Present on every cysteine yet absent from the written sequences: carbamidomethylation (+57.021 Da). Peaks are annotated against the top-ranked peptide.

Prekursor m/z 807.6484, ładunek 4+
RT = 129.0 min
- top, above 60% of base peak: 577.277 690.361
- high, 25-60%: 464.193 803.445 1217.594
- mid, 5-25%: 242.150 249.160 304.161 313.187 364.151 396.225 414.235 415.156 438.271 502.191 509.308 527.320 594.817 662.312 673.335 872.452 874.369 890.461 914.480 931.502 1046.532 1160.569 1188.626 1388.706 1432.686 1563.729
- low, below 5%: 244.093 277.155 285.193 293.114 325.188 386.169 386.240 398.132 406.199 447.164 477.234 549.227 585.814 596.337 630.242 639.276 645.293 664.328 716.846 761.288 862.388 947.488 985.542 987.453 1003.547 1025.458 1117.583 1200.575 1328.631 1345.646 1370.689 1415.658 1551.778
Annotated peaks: b3 = 242.150, int. DQ = 244.093, int. YI-CO = 249.160, int. YI = 277.155, a4 = 285.193, int. EY = 293.114, y2 = 304.161, b4 = 313.187, int. SEF = 364.151, int. NAAE = 386.169, a5 = 386.240, b5-H2O = 396.225, int. EYI = 406.199, b5 = 414.235, int. QGND = 415.156, y3-NH3 = 447.164, y3 = 464.193, int. ISEF = 477.234, b6-H2O = 509.308, b6 = 527.320, y4 = 577.277, b7-H2O = 596.337, y11-H2O²⁺ = 664.328, y11²⁺ = 673.335, y5 = 690.361, y12²⁺ = 716.846, y6 = 803.445, b9-H2O = 872.452, b9 = 890.461, y7-NH3 = 914.480, y7 = 931.502, b10-H2O = 985.542, b10 = 1003.547, y8 = 1046.532, b11 = 1117.583, y9 = 1160.569, b12 = 1188.626, y10-NH3 = 1200.575, y10 = 1217.594, y11-NH3 = 1328.631, y11 = 1345.646, b14-H2O = 1370.689, b14 = 1388.706, y12-NH3 = 1415.658, y12 = 1432.686, b15 = 1551.778, y13 = 1563.729
Likeliest peptide: GLAATISEFINAAEYIMSQGNDQIILCER [0.99]
PTMs: only the fixed ones
Formula: C139H223N37O47S2
Matched intensity: 89%
Bonds covered: 22 of 28
Source protein: Protein AroA(G) (aroA, P39912)
Taxon: Bacillus subtilis
Observed mass: 3226.564 Da

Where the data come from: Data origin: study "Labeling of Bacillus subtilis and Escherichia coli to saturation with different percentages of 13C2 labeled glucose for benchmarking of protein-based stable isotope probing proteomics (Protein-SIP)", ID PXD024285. The study's record names Escherichia coli and Bacillus subtilis subsp. subtilis 6051-HGW. Benchmark for protein-based stable isotope probing: Escherichia coli and Bacillus subtilis pure cultures were grown to saturation labeling with glucose in which 0 to 10% was replaced by single-carbon labeled 13C2 glucose (eight levels, triplicate cultures). Proteomes were measured to test algorithms estimating 13C content of peptides. Cell pellets lysed in SDS/DTT buffer at 95 °C, FASP tryptic digestion; 400-800 ng peptides on C18 precolumn and 50 cm PepMap C18 column, 140 min gradient, Q Exactive Plus, MS1 resolution 70,000, data-dependent MS/MS. Sample conditions: strain: ATCC 6051; material: cells; medium: Bacillus minimal medium with glucose; treatment: glucose-2-13C labeling; dose: 0% 13C2 glucose (natural abundance). Peptides were generated by digestion with trypsin. The mass spectrometer used was Q Exactive Plus, with HCD as the fragmentation method.